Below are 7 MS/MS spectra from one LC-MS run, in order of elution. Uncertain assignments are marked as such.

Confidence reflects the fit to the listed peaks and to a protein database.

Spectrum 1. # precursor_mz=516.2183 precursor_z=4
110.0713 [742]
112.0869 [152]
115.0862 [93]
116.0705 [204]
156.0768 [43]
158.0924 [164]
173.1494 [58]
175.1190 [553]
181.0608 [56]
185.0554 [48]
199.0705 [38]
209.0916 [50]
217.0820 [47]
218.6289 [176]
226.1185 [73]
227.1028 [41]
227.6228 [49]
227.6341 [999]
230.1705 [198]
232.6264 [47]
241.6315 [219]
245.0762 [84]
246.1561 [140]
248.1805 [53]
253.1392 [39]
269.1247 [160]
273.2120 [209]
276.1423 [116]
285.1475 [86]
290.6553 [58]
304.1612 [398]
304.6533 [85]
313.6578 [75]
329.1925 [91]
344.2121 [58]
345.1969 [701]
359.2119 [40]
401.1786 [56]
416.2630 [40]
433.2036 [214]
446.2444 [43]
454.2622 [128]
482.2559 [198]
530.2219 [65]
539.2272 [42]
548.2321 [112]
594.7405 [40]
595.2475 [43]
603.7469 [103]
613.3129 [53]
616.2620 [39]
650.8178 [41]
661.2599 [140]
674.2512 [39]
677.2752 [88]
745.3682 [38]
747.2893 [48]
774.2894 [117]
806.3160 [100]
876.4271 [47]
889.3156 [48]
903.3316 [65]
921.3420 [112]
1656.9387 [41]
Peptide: (+229.16)-N(+0.98)HSGN(+0.98)DERDEEDEER
Confidence: good
Next best: (+229.16)-N(+0.98)HSGNDERDEEDEER at M+1, speculative
Mods: a TMT 6/10/11-plex tag on the N-terminus, deamidation on N1 and deamidation on N5
Formula: C76[13C]4H121N24[15N]O39
Theoretical neutral mass: 2060.8358 Da
Protein match: PHD finger protein 6 (PHF6, Q8IWS0)
Ions assigned, taking the likeliest candidate: immonium H = 110.0713, b1 = 345.1969, y1 = 175.1190, y2 = 304.1612, b2^2 = 241.6315, y3 = 433.2036, intact tag = 230.1705, b2 = 482.2559, y1-NH3 = 158.0924, immonium R-NH3 = 112.0869, y10^2 = 661.2599, a2 = 454.2622, b3-H2O^2 = 276.1423, y4 = 548.2321, y7 = 921.3420, y9^2 = 603.7469, y6 = 806.3160, y5 = 677.2752, b3^2 = 285.1475, b4-H2O^2 = 304.6533, internal DE = 245.0762, b4^2 = 313.6578, y7-H2O = 903.3316, y4-H2O = 530.2219, internal DER = 401.1786, y12^2 = 747.2893, b2-H2O^2 = 232.6264, internal DE-CO = 217.0820, y9-H2O^2 13C = 595.2475, y8^2 = 539.2272, y9-H2O^2 = 594.7405

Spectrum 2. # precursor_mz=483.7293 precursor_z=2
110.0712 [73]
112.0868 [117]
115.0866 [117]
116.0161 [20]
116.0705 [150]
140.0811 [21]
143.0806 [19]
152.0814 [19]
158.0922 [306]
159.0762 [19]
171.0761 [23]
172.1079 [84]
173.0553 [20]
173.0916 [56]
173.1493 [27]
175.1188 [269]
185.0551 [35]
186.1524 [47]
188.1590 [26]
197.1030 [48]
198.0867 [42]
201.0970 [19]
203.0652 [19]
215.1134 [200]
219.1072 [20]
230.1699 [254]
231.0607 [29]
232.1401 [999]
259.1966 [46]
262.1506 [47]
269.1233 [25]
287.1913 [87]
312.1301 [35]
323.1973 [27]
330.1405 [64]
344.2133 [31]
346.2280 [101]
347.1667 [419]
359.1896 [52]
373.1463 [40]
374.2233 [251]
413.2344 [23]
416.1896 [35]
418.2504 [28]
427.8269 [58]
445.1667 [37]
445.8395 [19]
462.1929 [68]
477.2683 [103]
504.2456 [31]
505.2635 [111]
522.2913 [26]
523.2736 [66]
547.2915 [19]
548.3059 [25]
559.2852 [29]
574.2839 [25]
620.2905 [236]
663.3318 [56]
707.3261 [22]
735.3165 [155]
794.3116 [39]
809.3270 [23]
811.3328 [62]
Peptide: (+229.16)-GSMN(+0.98)DGR
Confidence: firm
Next best: -
Mods: a TMT 6/10/11-plex tag on the N-terminus and deamidation on N4
Formula: C34[13C]4H64N11[15N]O15S
Theoretical neutral mass: 965.4439 Da
Protein match: FACT complex subunit SSRP1 (SSRP1, Q08945)
Ions assigned: y2 = 232.1401, y3 = 347.1667, y1-NH3 = 158.0922, y1 = 175.1188, intact tag = 230.1699, b2 = 374.2233, b4 = 620.2905, y2-NH3 = 215.1134, b5 = 735.3165, immonium R-NH3 = 112.0868, b3 = 505.2635, a3 = 477.2683, a2 = 346.2280, b1 = 287.1913, y4 = 462.1929, y3-NH3 = 330.1405, a1 = 259.1966, y4-NH3 = 445.1667, internal N(+0.98)D = 231.0607, a5 = 707.3261, internal DG = 173.0553, internal N(+0.98)D-CO = 203.0652

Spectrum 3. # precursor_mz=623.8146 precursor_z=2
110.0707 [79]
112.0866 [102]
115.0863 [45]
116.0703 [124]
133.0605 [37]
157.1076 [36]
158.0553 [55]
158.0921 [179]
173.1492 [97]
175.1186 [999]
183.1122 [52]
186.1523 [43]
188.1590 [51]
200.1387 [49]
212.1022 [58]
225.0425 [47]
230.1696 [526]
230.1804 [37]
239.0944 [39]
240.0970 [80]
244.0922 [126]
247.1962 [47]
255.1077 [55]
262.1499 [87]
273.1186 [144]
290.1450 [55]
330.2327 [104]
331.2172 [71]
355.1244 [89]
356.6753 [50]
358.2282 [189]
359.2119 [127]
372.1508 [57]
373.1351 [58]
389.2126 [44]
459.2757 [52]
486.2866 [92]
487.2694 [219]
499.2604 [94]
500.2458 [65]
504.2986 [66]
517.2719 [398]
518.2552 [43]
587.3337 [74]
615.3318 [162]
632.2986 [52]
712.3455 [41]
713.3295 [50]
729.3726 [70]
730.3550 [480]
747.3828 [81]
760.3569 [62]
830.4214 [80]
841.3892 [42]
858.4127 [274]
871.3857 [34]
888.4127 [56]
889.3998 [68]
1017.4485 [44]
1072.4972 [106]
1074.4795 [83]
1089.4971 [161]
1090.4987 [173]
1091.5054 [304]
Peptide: (+229.16)-QQ(+0.98)QDQVDR
Confidence: fair
Next best: (+229.16)-Q(+0.98)QQDQVDR, speculative
Protein match: Non-POU domain-containing octamer-binding protein (NONO, Q15233)
Ions assigned, taking the likeliest candidate: y1 = 175.1186, intact tag = 230.1696, b4 = 730.3550, y4 = 517.2719, b5 = 858.4127, b2 = 487.2694, b1 = 358.2282, y1-NH3 = 158.0921, b3 = 615.3318, y2-NH3 = 273.1186, internal QD = 244.0922, a1 = 330.2327, immonium R-NH3 = 112.0866, y4-H2O = 499.2604, a5 = 830.4214, a3 = 587.3337, y7 = 889.3998, y4-NH3 = 500.2458, y6 = 760.3569, internal Q(+0.98)QD = 373.1351, internal QDQ = 372.1508, y2 = 290.1450, y5 = 632.2986, a2 = 459.2757, b4-NH3 = 713.3295, y3 = 389.2126, b5-NH3 = 841.3892, b4-H2O = 712.3455, y1-H2O = 157.1076, y7-H2O = 871.3857

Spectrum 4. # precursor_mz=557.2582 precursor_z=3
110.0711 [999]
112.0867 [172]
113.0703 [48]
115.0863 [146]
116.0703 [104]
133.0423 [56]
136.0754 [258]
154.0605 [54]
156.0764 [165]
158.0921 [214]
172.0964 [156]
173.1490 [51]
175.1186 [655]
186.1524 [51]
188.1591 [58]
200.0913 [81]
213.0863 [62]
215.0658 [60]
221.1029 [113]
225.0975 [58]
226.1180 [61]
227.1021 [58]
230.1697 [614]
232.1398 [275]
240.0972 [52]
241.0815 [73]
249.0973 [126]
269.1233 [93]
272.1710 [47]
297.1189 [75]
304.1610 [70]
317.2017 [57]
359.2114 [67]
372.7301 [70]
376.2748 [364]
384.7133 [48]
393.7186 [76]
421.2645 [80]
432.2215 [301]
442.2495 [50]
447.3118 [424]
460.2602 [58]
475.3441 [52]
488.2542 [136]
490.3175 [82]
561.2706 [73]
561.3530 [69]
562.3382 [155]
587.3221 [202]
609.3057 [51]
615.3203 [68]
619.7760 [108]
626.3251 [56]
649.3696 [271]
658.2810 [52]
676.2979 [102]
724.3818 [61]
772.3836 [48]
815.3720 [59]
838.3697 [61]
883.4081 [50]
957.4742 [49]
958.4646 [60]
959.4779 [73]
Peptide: (+229.16)-SDEDRYQN(+0.98)GAER
Confidence: good
Next best: -
Mods: a TMT 6/10/11-plex tag on the N-terminus and deamidation on N8
Formula: C64[13C]4H105N20[15N]O28
Theoretical neutral mass: 1668.7542 Da
Protein match: Pre-mRNA-splicing factor CWC22 homolog (CWC22, Q9HCG8)
Ions assigned: y1 = 175.1186, intact tag = 230.1697, immonium Y = 136.0754, y1-NH3 = 158.0921, immonium R-NH3 = 112.0867, b8^2 = 619.7760, b4 = 676.2979, b3 = 561.2706, y2 = 304.1610, y7 = 838.3697, b5-NH3 = 815.3720, b1 = 317.2017, b4-H2O = 658.2810

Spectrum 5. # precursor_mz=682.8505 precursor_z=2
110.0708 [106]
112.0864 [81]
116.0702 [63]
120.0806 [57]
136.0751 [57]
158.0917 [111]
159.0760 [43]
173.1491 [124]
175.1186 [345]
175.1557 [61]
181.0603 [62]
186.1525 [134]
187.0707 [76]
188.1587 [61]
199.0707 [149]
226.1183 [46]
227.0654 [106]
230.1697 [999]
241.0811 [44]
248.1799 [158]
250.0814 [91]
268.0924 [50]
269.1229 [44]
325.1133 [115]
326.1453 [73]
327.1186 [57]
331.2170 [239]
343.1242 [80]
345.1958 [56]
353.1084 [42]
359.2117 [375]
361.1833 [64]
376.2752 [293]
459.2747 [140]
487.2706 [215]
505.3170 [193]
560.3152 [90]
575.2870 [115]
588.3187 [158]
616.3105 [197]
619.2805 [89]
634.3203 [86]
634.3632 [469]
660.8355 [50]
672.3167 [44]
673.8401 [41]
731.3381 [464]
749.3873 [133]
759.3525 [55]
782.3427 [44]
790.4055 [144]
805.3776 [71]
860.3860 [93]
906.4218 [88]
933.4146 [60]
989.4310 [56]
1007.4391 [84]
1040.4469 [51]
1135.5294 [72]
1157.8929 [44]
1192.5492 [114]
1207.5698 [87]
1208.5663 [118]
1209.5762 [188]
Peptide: (+229.16)-EQEN(+0.98)EEK(+229.16)
Confidence: firm
Next best: -
Mods: a TMT 6/10/11-plex tag on the N-terminus, deamidation on N4 and a TMT 6/10/11-plex tag on K7
Formula: C51[13C]8H95N11[15N]2O23
Theoretical neutral mass: 1363.6873 Da
Protein match: Protein phosphatase 1 regulatory subunit 12A (PPP1R12A, O14974)
Ions assigned: intact tag = 230.1697, y3 = 634.3632, b4 = 731.3381, b1 = 359.2117, y1 = 376.2752, a1 = 331.2170, b2 = 487.2706, b3 = 616.3105, y2 = 505.3170, a3 = 588.3187, a2 = 459.2747, y4 = 749.3873, b5 = 860.3860, b6 = 989.4310, precursor-H2O^2 = 673.8401

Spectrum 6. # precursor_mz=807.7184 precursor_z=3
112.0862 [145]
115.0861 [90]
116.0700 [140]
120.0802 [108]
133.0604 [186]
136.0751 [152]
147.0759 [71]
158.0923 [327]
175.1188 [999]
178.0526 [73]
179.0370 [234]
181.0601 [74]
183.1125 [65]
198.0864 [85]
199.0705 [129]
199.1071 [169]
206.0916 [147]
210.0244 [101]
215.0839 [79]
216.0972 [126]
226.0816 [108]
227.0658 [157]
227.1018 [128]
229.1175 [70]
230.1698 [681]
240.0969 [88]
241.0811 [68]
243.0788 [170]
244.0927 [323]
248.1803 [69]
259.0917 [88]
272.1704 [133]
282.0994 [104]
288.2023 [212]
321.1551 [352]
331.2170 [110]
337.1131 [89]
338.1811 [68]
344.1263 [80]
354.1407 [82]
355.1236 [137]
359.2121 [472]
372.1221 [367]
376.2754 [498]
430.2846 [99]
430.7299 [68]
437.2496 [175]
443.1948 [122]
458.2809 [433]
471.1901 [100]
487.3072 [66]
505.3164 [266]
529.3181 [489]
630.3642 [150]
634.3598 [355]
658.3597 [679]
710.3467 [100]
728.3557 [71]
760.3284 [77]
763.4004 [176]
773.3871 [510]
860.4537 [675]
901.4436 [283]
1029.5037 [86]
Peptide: (+229.16)-EVAEN(+0.98)QQNQSSDPEEEK(+229.16) at M+1
Confidence: tentative
Next best: (+229.16)-EVAEN(+0.98)QQN(+0.98)QSSDPEEEK(+229.16), speculative; (+229.16)-EVAEN(+0.98)QQNQ(+0.98)SSDPEEEK(+229.16), speculative
Protein match: Band 4.1-like protein 2 (EPB41L2, O43491)
Ions assigned, taking the likeliest candidate: intact tag = 230.1698, b4 = 658.3597, y5 = 860.4537, b5 = 773.3871, y1 = 376.2754, b3 = 529.3181, b1 = 359.2121, b2 = 458.2809, y3 = 634.3598, internal N(+0.98)Q = 244.0927, b6 = 901.4436, y2 = 505.3164, y4 = 763.4004, internal PE-CO = 199.1071, a4 = 630.3642, internal PE = 227.1018, internal QS = 216.0972, a1 = 331.2170, a2 = 430.2846, internal EE = 259.0917, b7 = 1029.5037, internal QS-H2O = 198.0864, internal EE-H2O = 241.0811, y5^2 = 430.7299, y2-H2O = 487.3072

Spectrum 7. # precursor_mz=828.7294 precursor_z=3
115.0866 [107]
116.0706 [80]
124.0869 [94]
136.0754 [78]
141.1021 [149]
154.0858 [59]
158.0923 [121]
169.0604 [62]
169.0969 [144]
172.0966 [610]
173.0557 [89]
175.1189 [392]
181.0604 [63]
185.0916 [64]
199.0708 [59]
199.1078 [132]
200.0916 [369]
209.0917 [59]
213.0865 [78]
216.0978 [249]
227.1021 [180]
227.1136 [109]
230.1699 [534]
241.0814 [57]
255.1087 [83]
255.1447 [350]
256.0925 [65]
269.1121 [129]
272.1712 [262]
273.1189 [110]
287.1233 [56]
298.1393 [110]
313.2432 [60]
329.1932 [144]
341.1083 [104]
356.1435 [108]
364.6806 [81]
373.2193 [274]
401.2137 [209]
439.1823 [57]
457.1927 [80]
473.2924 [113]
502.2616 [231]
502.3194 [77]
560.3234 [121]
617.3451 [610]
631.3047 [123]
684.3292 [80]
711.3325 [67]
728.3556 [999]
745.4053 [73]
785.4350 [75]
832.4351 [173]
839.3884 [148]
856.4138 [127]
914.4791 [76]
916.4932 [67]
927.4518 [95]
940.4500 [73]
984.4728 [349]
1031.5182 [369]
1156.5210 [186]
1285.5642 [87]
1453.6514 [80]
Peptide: (+229.16)-VSQGSK(+100.02)DPAEGDGAQPEETPR
Confidence: good
Next best: -
Mods: a TMT 6/10/11-plex tag on the N-terminus and succinylation on K6
Formula: C99[13C]4H163N28[15N]O42
Theoretical neutral mass: 2483.1615 Da
Protein match: Neutral alpha-glucosidase AB (GANAB, Q14697)
Ions assigned: y6 = 728.3556, intact tag = 230.1699, y1 = 175.1189, b7 = 1031.5182, y2-NH3 = 255.1447, y9 = 984.4728, y3 = 373.2193, y2 = 272.1712, internal SQ = 216.0978, y4 = 502.2616, y11 = 1156.5210, internal PE = 227.1021, internal PA-CO = 141.1021, y7-NH3 = 839.3884, internal PA = 169.0969, internal TP = 199.1078, y7 = 856.4138, y5 = 631.3047, y1-NH3 = 158.0923, internal PAE = 298.1393, internal SQG = 273.1189, internal PEE = 356.1435, y8 = 927.4518, internal GD = 173.0557, y12 = 1285.5642, internal SQG-H2O = 255.1087, y6^2 = 364.6806, internal PEET = 457.1927, y14 = 1453.6514, b11-H2O^2 = 684.3292, internal DP = 213.0865, y6-NH3 = 711.3325, b6 = 916.4932, internal DP-CO = 185.0916, internal PE-H2O = 209.0917

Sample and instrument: Sample source (organism): Homo sapiens. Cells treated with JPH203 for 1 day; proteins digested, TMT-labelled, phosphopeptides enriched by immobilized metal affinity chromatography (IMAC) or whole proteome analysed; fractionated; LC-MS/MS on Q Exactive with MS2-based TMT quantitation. Experimental condition: strain: KKU-055; material: biliary tract cancer cells; extract: whole proteome. Proteolytic enzyme: trypsin. Which instrument? Q Exactive.